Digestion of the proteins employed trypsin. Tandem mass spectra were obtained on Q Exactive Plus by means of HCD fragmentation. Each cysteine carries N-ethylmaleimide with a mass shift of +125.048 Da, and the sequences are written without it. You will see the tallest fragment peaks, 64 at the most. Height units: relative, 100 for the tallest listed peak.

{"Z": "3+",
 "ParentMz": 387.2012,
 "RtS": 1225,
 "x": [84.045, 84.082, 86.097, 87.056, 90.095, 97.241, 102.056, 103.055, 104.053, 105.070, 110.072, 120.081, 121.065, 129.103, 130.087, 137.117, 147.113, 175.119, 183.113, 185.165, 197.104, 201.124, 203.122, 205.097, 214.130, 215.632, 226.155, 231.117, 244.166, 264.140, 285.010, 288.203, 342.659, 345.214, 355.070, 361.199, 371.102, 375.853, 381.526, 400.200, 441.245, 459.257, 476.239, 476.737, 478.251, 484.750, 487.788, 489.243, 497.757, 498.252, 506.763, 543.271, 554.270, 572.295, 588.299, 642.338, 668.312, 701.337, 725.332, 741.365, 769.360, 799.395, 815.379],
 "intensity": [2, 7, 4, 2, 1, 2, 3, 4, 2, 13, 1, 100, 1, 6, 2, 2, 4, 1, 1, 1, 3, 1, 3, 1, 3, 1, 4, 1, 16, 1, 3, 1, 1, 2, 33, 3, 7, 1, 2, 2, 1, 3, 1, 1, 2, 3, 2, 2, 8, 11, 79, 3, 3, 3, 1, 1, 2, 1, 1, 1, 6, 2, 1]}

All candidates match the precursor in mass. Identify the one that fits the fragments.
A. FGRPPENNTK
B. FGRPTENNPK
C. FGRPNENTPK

C
For the b and y ions, the match counts are 8 for A, 8 for B and 14 for C.

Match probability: 99%
Annotation: 84.045 immonium E-H2O, 84.082 immonium K-NH3, 87.056 immonium N, 102.056 immonium E, 120.081 immonium F, 129.103 y1-H2O, 130.087 y1-NH3, 147.113 y1, 205.097 b2, 214.130 internal-GR, 226.155 y2-H2O, 244.166 y2, 342.659 b6-NH3^2, 345.214 y3, 361.199 b3, 381.526 precursor-NH3^3, 400.200 y7^2, 441.245 y4-H2O, 459.257 y4, 478.251 y8^2, 497.757 y9-H2O^2, 498.252 y9-NH3^2, 506.763 y9^2, 572.295 b5, 588.299 y5, 701.337 b6, 799.395 y7, 815.379 b7